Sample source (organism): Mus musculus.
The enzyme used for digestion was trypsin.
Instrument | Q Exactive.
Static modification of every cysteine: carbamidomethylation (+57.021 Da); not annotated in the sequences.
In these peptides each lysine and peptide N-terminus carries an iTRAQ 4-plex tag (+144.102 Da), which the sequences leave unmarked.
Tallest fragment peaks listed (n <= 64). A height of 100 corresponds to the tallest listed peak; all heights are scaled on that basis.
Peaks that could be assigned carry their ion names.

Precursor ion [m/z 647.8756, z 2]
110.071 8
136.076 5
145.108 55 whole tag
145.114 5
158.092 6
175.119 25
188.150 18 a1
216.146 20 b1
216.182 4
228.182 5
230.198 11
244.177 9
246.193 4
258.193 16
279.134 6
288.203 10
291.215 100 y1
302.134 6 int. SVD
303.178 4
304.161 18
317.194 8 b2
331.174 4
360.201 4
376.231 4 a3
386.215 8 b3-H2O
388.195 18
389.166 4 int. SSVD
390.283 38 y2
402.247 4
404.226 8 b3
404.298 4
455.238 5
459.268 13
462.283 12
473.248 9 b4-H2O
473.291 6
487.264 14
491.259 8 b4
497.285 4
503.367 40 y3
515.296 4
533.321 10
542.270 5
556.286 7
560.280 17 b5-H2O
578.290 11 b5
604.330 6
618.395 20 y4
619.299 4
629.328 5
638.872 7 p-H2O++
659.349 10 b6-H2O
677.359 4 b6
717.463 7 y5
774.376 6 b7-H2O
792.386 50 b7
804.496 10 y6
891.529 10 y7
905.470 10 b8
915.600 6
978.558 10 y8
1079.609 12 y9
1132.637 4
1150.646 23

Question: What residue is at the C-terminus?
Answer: Lysine, i.e. K.

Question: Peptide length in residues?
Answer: Its length is 10 residues.

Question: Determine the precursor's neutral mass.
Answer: Computed: 1293.737 Da. Method: (m/z − 1.00728) × 2.

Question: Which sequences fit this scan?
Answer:
* ATSSSVDLVK - 99%